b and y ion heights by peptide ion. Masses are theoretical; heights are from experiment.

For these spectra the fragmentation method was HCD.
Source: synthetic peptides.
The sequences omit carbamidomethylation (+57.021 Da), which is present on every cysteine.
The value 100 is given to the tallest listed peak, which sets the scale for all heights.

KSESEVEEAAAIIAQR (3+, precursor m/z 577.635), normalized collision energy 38
173.092	3	b3++
175.119	23	y1
216.134	3	b2
300.695	2	y5++
303.178	11	y2
345.177	4	b3
374.215	58	y3
395.185	4	b7++
432.209	2	b4
459.706	10	b8++
487.299	100	y4
495.225	9	b9++
530.743	2	b10++
561.251	16	b5
600.383	58	y5
660.320	24	b6
671.420	53	y6
742.457	30	y7
789.362	21	b7
813.494	11	y8
918.405	30	b8
942.537	5	y9
989.442	19	b9
1060.479	10	b10
1131.516	12	b11
1244.600	2	b12

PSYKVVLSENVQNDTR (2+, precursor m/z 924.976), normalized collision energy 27
175.119	9	y1
185.092	5	b2
276.167	35	y2
348.155	13	b3
476.250	41	b4
505.237	10	y4
575.319	57	b5
633.295	12	y5
674.387	53	b6
732.363	5	y6
751.402	16	y13++
787.471	40	b7
832.934	15	y14++
846.406	27	y7
874.503	7	b8
876.450	7	y15++
975.449	22	y8
1003.546	5	b9
1062.481	88	y9
1117.589	5	b10
1175.565	87	y10
1216.657	9	b11
1274.634	100	y11
1344.716	9	b12
1373.702	63	y12
1501.797	8	y13
1573.786	20	b14

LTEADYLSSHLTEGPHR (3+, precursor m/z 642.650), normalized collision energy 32
175.119	37	y1
215.139	62	b2
344.182	7	b3
409.231	9	y3
415.219	4	b4
466.252	70	y4
473.746	21	y8++
517.262	14	y9++
530.246	6	b5
560.778	50	y10++
595.295	21	y5
617.320	38	y11++
696.342	79	y6
698.852	66	y12++
756.365	51	y13++
791.884	86	y14++
809.426	54	y7
856.405	100	y15++
876.415	4	b16++
906.929	62	y16++
946.485	35	y8
1033.517	33	y9
1117.516	9	b10
1120.549	65	y10
1233.633	20	y11
1396.697	4	y12

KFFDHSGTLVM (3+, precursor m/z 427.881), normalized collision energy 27
150.058	100	y1
249.127	6	y2
381.682	2	b6++
410.193	5	b7++
460.717	54	b8++
517.259	57	b9++
538.266	2	b4
566.793	8	b10++
675.325	4	b5
819.378	2	b7
920.426	22	b8
1033.510	23	b9

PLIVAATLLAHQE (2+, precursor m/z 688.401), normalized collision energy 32
148.060	1	y1
211.144	100	b2
276.119	5	y2
324.228	53	b3
413.178	33	y3
423.297	14	b4
484.215	17	y4
494.334	7	b5
550.845	1	b11++
565.371	4	b6
597.299	11	y5
614.874	1	b12++
666.419	2	b7
710.383	7	y6
779.503	1	b8
811.431	12	y7
882.468	18	y8
892.587	1	b9
953.505	32	y9
963.624	1	b10
1052.573	27	y10
1100.683	1	b11
1165.658	17	y11
1278.742	3	y12

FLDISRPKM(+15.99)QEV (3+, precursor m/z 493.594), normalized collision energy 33
118.086	16	y1
261.160	21	b2
375.187	5	y3
376.187	12	b3
495.755	18	y8++
522.223	5	y4
552.298	24	y9++
552.797	12	b9++
609.811	100	y10++
616.826	10	b10++
666.353	39	y11++
747.371	14	y6
990.504	22	y8

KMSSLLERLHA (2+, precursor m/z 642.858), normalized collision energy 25
227.114	23	y2
260.143	9	b2
340.198	8	y3
347.175	5	b3
496.299	12	y4
513.291	15	y9++
529.805	4	b9++
547.291	9	b5
578.811	34	y10++
598.334	100	b10++
625.342	30	y5
660.375	9	b6
738.426	23	y6
789.417	4	b7
851.510	7	y7
938.542	11	y8
945.519	5	b8
1025.574	58	y9
1058.603	12	b9
1156.614	33	y10

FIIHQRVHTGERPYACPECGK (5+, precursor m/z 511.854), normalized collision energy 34
147.113	57	y1
204.134	58	y2
261.160	43	b2
295.634	31	y5++
364.165	100	y3
398.235	7	b6++
440.239	6	b11+++
492.272	8	b12+++
493.208	29	y4
511.303	5	b4
578.978	31	b14+++
590.260	86	y5
602.657	51	b15+++
656.000	21	b16+++
682.320	77	y17+++
712.308	16	y12++
728.006	54	y18+++
731.365	8	b18+++
762.832	14	y13++

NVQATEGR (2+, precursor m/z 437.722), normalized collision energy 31
175.119	23	y1
214.119	11	b2
462.231	8	y4
533.268	58	y5
661.326	100	y6

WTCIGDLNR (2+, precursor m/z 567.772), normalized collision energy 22
175.119	3	y1
288.134	40	b2
289.162	8	y2
402.246	13	y3
424.208	31	y7++
448.165	13	b3
474.732	10	y8++
517.273	8	y4
561.249	13	b4
574.294	77	y5
687.378	35	y6
733.297	3	b6
847.409	100	y7
948.457	32	y8

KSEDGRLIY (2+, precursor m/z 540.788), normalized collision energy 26
182.081	9	y1
216.134	9	b2
295.165	3	y2
337.167	1	b6++
345.177	4	b3
393.709	4	b7++
433.224	1	y7++
450.251	63	b8++
460.204	15	b4
621.372	28	y5
673.326	2	b6
736.399	14	y6
786.410	2	b7
865.441	29	y7
899.495	4	b8
952.473	100	y8

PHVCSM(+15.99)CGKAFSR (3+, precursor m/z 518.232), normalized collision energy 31
175.119	11	y1
235.119	97	b2
262.151	5	y2
304.679	2	y5++
333.190	12	y6++
334.187	11	b3
409.219	13	y3
413.205	6	y7++
480.257	38	y4
486.723	4	y8++
494.218	2	b4
530.239	15	y9++
572.738	1	b10++
581.250	4	b5
608.352	6	y5
610.254	64	y10++
659.789	100	y11++
665.373	13	y6
728.318	25	y12++
825.404	11	y7
945.338	2	b8
972.439	1	y8
1059.471	7	y9
1219.502	3	y10

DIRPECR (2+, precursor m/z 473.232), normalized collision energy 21
175.119	1	y1
229.118	1	b2
335.150	11	y2
359.177	3	y5++
385.219	2	b3
415.719	100	y6++
561.245	4	y4
611.315	9	b5
771.345	1	b6

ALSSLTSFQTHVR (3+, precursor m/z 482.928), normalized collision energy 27
175.119	10	y1
185.128	37	b2
256.651	1	y4++
272.160	6	b3
274.187	7	y2
320.680	1	y5++
359.193	2	b4
394.214	6	y6++
411.246	10	y3
437.730	15	y7++
488.254	50	y8++
512.294	19	y4
544.796	30	y9++
588.312	28	y10++
631.828	100	y11++
640.353	21	y5
688.370	4	y12++
787.421	19	y6
874.453	38	y7
975.501	32	y8
1088.585	5	y9